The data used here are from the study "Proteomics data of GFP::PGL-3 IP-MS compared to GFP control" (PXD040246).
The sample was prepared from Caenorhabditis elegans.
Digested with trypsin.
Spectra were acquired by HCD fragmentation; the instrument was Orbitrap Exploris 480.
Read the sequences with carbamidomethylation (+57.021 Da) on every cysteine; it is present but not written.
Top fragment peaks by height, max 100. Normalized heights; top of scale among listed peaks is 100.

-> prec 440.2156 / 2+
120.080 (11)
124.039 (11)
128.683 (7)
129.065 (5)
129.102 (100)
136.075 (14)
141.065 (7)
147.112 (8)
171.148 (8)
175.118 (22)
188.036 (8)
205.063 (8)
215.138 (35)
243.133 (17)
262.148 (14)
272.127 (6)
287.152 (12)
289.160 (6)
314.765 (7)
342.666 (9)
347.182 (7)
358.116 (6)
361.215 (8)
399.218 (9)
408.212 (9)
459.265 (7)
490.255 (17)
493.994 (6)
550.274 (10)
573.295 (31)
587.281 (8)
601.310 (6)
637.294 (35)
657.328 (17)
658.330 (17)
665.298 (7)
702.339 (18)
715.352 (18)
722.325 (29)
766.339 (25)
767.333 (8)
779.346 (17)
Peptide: LEM[Oxidation]EVSR
Chance of being right: 99%
Other candidates: none
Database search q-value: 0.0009
Species: Caenorhabditis elegans
Order not fixed by the main ion series: none
Peak labels: 215.14 = a2, 637.29 = y5, 573.30 = y5-CH4SO, 766.34 = y6, 175.12 = y1, 702.34 = y6-CH4SO, 490.26 = y4, 243.13 = b2, 262.15 = y2, 408.21 = precursor-CH4SO++, 361.22 = y3